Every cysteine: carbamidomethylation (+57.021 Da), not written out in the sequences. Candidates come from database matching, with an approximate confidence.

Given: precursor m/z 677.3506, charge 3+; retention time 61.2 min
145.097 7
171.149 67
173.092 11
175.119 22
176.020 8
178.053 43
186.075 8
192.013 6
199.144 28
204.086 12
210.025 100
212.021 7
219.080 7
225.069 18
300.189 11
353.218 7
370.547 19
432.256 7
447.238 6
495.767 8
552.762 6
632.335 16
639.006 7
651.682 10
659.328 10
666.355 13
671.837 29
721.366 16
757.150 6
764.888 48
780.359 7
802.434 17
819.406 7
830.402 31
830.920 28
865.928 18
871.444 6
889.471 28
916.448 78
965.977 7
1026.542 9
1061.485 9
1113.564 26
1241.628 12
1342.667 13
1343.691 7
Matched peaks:
- int(TA-28), 145.10
- a2, 171.15
- int(TA), 173.09
- y1, 175.12
- b2, 199.14
- int(MS), 219.08
- b3, 300.19
- b4-18, 353.22
- y3, 432.26
- y5, 632.34
- y12^2, 671.84
- y13^2, 721.37
- y14^2, 764.89
- y7, 802.43
- y15^2, 830.40
- y16^2, 865.93
- y8, 889.47
- y17^2, 916.45
- y18^2, 965.98
- y9, 1026.54
- y10, 1113.56
- y11, 1241.63
- y12, 1342.67
Peptide: VVTAMSVTQSHSGIAEKER, 0.99
PTMs: none
Molecular formula: C84H144N26O30S
Mass error: +1.8 ppm
Bond coverage: 15 of 18
Protein: Protein aurora borealis (Bora, Q8BS90)
Taxon: Mus musculus
Order taken from the database: G13-I14, A15-E16, K17-E18

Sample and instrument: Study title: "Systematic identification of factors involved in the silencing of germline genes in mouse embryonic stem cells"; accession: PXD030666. The sample analysed here came from Mus musculus. Recorded for this sample: material: embryonic stem cells; genotype: Usp7 knockout; treatment: anti-USP7 immunoprecipitation; extract: USP7 immunoprecipitate. Peptides were generated by digestion with trypsin. Instrument: Q Exactive Plus.